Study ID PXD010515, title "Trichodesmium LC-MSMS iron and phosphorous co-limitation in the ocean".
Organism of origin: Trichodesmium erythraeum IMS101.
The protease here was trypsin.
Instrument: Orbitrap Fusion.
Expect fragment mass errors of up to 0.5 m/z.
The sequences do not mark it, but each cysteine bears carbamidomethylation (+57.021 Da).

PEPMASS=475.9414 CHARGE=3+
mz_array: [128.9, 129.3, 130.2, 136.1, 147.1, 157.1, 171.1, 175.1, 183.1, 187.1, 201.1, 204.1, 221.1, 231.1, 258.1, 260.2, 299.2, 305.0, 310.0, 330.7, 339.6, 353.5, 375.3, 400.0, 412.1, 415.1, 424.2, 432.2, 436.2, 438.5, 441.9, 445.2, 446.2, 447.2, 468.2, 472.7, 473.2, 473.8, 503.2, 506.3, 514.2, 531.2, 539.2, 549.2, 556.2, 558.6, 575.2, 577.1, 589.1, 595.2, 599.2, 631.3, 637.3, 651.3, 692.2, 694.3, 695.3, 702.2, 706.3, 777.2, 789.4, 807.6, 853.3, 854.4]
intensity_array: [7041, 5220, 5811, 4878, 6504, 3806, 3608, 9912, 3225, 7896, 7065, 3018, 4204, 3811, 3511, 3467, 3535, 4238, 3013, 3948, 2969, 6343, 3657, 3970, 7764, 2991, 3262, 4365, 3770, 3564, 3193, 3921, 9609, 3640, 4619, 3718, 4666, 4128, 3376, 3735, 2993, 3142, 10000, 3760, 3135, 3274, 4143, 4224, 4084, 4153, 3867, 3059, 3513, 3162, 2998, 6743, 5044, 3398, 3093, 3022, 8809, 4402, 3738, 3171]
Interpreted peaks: {"147.1": "y1+", "183.1": "a2+", "260.2": "y2+", "339.6": "y6-NH3++", "415.1": "y4-NH3+ or b8-H2O++", "424.2": "b8++", "432.2": "y4+", "472.7": "y8++", "694.3": "y6+", "807.6": "y7+"}
Putative peptide: LPTLGHIDFATLK - 99%
Elemental formula: C67H108N16O18; Mass error: -0.3 ppm; Backbone bonds with an ion: 7 of 12; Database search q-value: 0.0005; Precursor neutral mass: 1424.802 Da